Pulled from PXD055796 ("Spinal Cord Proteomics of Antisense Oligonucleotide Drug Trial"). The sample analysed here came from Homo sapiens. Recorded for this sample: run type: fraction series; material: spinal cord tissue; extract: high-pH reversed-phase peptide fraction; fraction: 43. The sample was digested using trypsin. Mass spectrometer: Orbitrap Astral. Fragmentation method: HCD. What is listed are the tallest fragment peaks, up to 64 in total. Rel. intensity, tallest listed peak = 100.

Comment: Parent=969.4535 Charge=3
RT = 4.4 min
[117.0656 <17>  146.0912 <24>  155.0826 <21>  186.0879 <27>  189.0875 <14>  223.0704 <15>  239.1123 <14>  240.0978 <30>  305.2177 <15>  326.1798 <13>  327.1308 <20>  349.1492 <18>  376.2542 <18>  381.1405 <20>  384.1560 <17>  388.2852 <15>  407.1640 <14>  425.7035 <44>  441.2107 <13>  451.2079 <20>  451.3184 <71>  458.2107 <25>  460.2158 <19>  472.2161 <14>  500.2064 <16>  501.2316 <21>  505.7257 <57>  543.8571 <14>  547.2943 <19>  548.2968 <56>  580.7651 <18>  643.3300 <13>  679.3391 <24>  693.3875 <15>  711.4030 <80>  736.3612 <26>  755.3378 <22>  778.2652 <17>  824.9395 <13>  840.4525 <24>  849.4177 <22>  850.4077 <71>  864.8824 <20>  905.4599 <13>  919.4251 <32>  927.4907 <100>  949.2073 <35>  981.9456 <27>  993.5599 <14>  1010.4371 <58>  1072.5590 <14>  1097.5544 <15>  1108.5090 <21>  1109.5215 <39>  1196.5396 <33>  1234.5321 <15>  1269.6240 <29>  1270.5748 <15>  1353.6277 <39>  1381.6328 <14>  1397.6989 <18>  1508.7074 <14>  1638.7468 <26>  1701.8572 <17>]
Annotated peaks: 451.3184 is y1+; 711.4030 is y3+; 840.4525 is y4+; 927.4907 is y5+; 1269.6240 is y9+; 1397.6989 is y10+; 376.2542 is b1+; 548.2968 is b3+; 679.3391 is b4+; 736.3612 is b5+; 850.4077 is b6+; 1010.4371 is b7+; 1109.5215 is b8+; 1196.5396 is b9+; 1381.6328 is b11+; 693.3875 is y3-H2O+; 1508.7074 is y11-NH3+; 1353.6277 is a11+; 186.0879 is int GQ; 305.2177 is tag ion
Possible identities:
  (+304.21)-AGDMGNC(+57.02)VSGQQQEGGVSEEMK(+304.21) | confident
Theoretical neutral mass: 2905.3501 Da
Precursor error: -3.9 ppm
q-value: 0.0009
Source protein: Raftlin (RFTN1, Q14699)
Taxon: Homo sapiens